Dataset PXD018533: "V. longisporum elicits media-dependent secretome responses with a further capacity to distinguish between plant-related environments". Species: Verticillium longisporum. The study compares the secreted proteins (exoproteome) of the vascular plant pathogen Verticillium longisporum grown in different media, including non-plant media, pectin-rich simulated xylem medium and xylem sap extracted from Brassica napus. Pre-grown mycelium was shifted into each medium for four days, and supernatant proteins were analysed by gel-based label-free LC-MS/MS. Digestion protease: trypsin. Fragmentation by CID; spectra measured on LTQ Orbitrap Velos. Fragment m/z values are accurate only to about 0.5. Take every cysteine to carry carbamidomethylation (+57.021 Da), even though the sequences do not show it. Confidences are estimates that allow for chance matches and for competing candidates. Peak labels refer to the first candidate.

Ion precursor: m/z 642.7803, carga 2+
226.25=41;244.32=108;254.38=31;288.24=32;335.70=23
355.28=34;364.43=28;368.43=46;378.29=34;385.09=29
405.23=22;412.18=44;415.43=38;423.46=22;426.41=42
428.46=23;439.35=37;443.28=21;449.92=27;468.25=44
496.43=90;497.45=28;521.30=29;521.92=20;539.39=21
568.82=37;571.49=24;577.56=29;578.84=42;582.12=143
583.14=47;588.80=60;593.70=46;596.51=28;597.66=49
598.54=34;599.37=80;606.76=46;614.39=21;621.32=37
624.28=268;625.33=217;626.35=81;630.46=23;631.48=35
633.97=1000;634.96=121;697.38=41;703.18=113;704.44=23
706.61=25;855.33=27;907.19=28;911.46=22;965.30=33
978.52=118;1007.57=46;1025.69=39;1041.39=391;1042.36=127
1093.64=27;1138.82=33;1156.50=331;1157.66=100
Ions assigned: 226.25 = b2-H2O, 244.32 = b2, 378.29 = y3, 412.18 = b4-H2O, 582.12 = y5, 583.14 = y5 isotope, 633.97 = p-H2O²⁺, 697.38 = y6, 703.18 = b7, 855.33 = y8, 978.52 = b10, 1041.39 = y10, 1042.36 = y10 isotope, 1156.50 = y11, 1157.66 = y11 isotope
Possible identities:
1) KN(+0.98)GESADGFACK - 98%
PTMs: deamidation on N2; Theoretical neutral mass: 1283.5452 Da; Precursor error: +0.6 ppm; Share of listed intensity explained: 54%; Measured neutral mass: 1283.546 Da; Stretches of unproven order: G3-E4, S5-A6, G8-F9, C11-K12